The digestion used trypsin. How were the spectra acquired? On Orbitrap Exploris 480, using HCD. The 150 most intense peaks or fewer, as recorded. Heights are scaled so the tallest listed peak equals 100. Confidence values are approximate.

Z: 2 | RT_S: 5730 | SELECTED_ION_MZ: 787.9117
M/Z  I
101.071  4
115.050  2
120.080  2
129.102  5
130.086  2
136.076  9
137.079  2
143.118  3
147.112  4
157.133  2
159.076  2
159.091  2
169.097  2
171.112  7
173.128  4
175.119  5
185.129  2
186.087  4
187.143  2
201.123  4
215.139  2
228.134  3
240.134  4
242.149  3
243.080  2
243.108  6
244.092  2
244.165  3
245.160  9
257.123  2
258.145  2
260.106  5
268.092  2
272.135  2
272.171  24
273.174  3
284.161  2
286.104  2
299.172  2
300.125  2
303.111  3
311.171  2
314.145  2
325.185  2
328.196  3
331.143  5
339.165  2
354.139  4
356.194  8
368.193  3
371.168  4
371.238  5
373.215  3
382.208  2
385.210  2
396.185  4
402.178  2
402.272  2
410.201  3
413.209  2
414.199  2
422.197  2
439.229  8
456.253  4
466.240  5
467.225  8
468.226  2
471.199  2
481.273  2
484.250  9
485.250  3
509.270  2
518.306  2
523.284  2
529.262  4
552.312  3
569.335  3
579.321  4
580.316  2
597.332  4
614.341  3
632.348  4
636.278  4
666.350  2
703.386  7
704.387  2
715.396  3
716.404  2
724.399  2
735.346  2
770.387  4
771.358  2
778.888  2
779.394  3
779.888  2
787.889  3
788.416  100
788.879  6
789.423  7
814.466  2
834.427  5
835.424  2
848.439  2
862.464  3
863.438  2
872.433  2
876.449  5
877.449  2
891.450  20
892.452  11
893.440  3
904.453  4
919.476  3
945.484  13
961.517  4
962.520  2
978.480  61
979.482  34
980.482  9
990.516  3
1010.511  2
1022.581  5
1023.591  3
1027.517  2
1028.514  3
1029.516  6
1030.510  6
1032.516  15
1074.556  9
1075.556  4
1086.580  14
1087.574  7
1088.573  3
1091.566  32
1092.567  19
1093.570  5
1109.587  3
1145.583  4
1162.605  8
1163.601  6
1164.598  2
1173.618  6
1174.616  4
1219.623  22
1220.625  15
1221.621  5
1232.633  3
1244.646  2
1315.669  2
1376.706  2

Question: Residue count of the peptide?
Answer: Peptide length = 16 residues.

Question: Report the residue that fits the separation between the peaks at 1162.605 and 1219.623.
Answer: Spacing 57.018 -> glycine (G), residue mass 57.021.

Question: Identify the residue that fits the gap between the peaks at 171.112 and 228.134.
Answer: The distance between the peaks is 57.022, which fits the residue mass of glycine (G), 57.021.

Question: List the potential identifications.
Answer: LGGQGAISGMANFVPR (confidence 0.99)

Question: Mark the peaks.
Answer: 175.119 is y1, 272.171 is y2, 371.238 is y3, 518.306 is y4, 632.348 is y5, 703.386 is y6, 834.427 is y7, 891.450 is y8, 978.480 is y9, 1091.566 is y10, 1162.605 is y11, 1219.623 is y12, 171.112 is b2, 228.134 is b3, 356.194 is b4, 413.209 is b5, 484.250 is b6, 597.332 is b7, 872.433 is b10, 1145.583 is y11-NH3, 339.165 is b4-NH3, 396.185 is b5-NH3, 466.240 is b6-H2O, 467.225 is b6-NH3, 579.321 is b7-H2O, 666.350 is b8-H2O, 143.118 is a2, 328.196 is a4, 456.253 is a6, 569.335 is a7, 779.394 is parent-NH3++, 115.050 is internal GG, 157.133 is internal AI-CO, 173.128 is internal IS-CO, 185.129 is internal AI, 186.087 is internal GQ, 201.123 is internal IS, 240.134 is internal ISG-H2O, 242.149 is internal GAI, 243.108 is internal GGQ, 257.123 is internal QGA, 258.145 is internal ISG, 260.106 is internal GMA, 314.145 is internal GQGA, 101.071 is Imm-Q, 120.080 is Imm-F, 273.174 is y2 13C, 468.226 is b6-NH3 13C, 485.250 is b6 13C, 704.387 is y6 13C, 835.424 is y7 13C, 892.452 is y8 13C, 979.482 is y9 13C, 980.482 is y9 13C2, 1092.567 is y10 13C, 1093.570 is y10 13C2, 1163.601 is y11 13C, 1164.598 is y11 13C2, 1220.625 is y12 13C, 1221.621 is y12 13C2

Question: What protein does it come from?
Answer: Dihydrodipicolinate synthase (pRL120004, Q1M599, Rhizobium johnstonii), residues 204 to 219 (not unique: other genes encoding it, 13).

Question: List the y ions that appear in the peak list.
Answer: y1, y2, y3, y4, y5, y6, y7, y8, y9, y10, y11 and y12.

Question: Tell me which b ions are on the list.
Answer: b2, b3, b4, b5, b6, b7 and b10.